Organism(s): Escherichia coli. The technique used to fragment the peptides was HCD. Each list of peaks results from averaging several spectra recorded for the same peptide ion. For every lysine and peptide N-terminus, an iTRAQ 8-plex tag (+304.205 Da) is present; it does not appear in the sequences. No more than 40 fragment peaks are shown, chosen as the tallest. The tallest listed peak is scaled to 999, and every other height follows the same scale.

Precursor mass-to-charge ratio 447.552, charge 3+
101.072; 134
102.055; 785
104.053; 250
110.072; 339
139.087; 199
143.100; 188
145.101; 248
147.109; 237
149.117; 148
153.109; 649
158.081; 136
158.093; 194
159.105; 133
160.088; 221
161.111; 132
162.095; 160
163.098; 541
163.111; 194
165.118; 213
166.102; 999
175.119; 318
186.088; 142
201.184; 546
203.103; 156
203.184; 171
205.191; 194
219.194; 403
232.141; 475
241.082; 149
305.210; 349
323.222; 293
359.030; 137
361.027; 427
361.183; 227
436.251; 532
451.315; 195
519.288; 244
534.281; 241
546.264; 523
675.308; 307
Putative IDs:
* MTEEGQEGR [very high]
Formula: C46[13C]7H89N16[15N]O21S | Monoisotopic mass: 1339.6345 Da | Bond coverage: 6 of 8 | Protein: 1,4-dihydroxy-2-naphthoyl-CoA synthase (menB, P0ABU0) | Species: Escherichia coli | Stretches of unproven order: T2-E3, G5-Q6
Fragment annotation:
101.072; 134 "Imm-Q"
102.055; 785 "Imm-E"
104.053; 250 "Imm-M"
110.072; 339 "?"
139.087; 199 "?"
143.100; 188 "?"
145.101; 248 "?"
147.109; 237 "?"
149.117; 148 "?"
153.109; 649 "?"
158.081; 136 "?"
158.093; 194 "y1-NH3+"
159.105; 133 "?"
160.088; 221 "?"
161.111; 132 "?"
162.095; 160 "?"
163.098; 541 "?"
163.111; 194 "?"
165.118; 213 "?"
166.102; 999 "?"
175.119; 318 "y1+"
186.088; 142 "?"
201.184; 546 "?"
203.103; 156 "?"
203.184; 171 "?"
205.191; 194 "?"
219.194; 403 "?"
232.141; 475 "y2+"
241.082; 149 "?"
305.210; 349 "cleaved tag"
323.222; 293 "?"
359.030; 137 "?"
361.027; 427 "?"
361.183; 227 "y3+"
436.251; 532 "b1+"
451.315; 195 "?"
519.288; 244 "b2-H2O+"
534.281; 241 "?"
546.264; 523 "y5+"
675.308; 307 "y6+"